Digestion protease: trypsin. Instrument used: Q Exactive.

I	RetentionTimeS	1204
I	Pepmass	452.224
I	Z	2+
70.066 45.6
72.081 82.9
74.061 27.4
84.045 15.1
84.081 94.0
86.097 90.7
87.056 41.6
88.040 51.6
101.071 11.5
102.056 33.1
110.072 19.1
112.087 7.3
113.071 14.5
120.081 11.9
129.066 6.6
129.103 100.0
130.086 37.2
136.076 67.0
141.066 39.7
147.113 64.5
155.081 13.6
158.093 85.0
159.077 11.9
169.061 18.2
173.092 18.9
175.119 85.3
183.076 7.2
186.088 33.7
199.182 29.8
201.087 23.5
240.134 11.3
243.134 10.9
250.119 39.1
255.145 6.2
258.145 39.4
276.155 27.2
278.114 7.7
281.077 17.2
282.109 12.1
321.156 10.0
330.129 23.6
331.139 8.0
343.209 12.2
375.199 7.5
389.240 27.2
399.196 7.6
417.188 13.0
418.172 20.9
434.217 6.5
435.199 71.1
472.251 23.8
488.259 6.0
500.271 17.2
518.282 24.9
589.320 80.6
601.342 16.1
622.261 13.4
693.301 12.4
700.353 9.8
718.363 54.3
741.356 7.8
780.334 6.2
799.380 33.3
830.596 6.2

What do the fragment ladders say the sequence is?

Since the precursor at m/z 452.224 has charge 2+, its neutral mass is 902.433 Da.

y ladder from the C-terminus, baseline water + proton = 19.018:
y1 147.113: +128.095 = K
y2 276.155: +129.042 = E
y3 389.240: +113.085 = L/I
y4 518.282: +129.042 = E
y5 589.320: +71.038 = A
y6 718.363: +129.043 = E
From the last y ion up to MH+: 185.08 = tentatively A + N, or G + Q, order unknown

What the steps support is <gap 185.08>EAELEK; they leave the rest open. I and L are not distinguished.

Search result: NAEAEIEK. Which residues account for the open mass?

Gap 185.08 -> NA (185.080)
Its calculated mass is 902.435 Da, and the precursor gives 902.433.

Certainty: very high
Peaks accounted for:
* 129.103 = y1-H2O
* 84.081 = immonium K-NH3
* 86.097 = immonium L/I
* 158.093 = a2
* 589.320 = y5
* 147.113 = y1
* 718.363 = y6
* 87.056 = a1
* 258.145 = y2-H2O
* 130.086 = y1-NH3
* 186.088 = b2
* 102.056 = immonium E
* 276.155 = y2
* 389.240 = y3
* 518.282 = y4
* 330.129 = internal EAE
* 169.061 = b2-NH3
* 500.271 = y4-H2O
* 84.045 = immonium E-H2O
* 700.353 = y6-H2O